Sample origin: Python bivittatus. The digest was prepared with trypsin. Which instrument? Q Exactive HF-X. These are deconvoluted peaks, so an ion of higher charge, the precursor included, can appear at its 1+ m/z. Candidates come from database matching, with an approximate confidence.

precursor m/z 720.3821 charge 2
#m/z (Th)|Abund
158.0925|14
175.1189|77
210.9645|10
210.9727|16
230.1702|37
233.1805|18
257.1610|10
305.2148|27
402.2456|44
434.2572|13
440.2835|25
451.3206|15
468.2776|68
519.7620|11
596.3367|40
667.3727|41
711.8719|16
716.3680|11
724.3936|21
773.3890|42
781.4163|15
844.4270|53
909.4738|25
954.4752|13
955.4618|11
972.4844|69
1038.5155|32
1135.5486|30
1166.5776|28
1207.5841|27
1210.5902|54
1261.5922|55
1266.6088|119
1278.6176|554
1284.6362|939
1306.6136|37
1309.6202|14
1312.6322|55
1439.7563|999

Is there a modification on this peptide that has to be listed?
Yep: a TMTpro tag on the N-terminus.

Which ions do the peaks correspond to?
y1 +R 175.1189 | y3 +QV 402.2456 | y6 +GQE 716.3680 | y7 +G 773.3890 | y8 +A 844.4270 | y9 +Q 972.4844 | b1 +[TMTpro]-Y 468.2776 | b2 +Q 596.3367 | b3 +A 667.3727 | b4 +G 724.3936 | b5 +G 781.4163 | b6 +Q 909.4738 | b7 +E 1038.5155 | b8 +Q 1166.5776 | y1-NH3 158.0925 | y2-NH3 257.1610 | y9-H2O 954.4752 | y9-NH3 955.4618 | a1 440.2835 | parent-NH3(2+) 711.8719 | parent 1439.7563 | cleaved tag 305.2148

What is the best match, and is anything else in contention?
{"[TMTpro]-YQAGGQEQVR": "confident"}